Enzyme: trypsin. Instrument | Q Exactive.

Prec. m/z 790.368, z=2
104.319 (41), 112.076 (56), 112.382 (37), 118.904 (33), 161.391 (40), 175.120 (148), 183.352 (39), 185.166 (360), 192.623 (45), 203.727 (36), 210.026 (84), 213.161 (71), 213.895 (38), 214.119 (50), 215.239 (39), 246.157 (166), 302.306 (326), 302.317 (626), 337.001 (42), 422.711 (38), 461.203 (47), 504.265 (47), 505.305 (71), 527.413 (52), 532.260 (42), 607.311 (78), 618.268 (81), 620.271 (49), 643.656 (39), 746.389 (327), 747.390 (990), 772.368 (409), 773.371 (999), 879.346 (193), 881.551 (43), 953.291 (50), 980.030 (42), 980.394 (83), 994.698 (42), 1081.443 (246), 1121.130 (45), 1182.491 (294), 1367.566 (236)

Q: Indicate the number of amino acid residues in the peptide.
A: 14 residues long.

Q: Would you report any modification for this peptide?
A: The answer is yes: carbamidomethylation on C9 and carbamidomethylation on C13.

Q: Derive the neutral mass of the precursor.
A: Taking the proton mass 1.00728 off the m/z and then multiplying by 2 gives 1578.721 Da.

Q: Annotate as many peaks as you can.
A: 175.120: y1 +R; 618.268: y5; 879.346: y7 +TC[Carbamidomethyl]; 980.394: y8 +T; 1081.443: y9 +T; 1182.491: y10 +T; 1367.566: y12 +GQ; 213.161: b2 +LV; 185.166: a2

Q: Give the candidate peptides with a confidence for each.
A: {"LVGQTTTTC[Carbamidomethyl]PEGC[Carbamidomethyl]R": "firm"}

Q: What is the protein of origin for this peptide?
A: Interferon regulatory factor 8 (IRF8, A0A3S5ZP50), residues 216 to 229.

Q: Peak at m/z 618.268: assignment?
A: m/z 618.268 is assigned as y5, that is, the last 5 residues (PEGCR), charge 1+.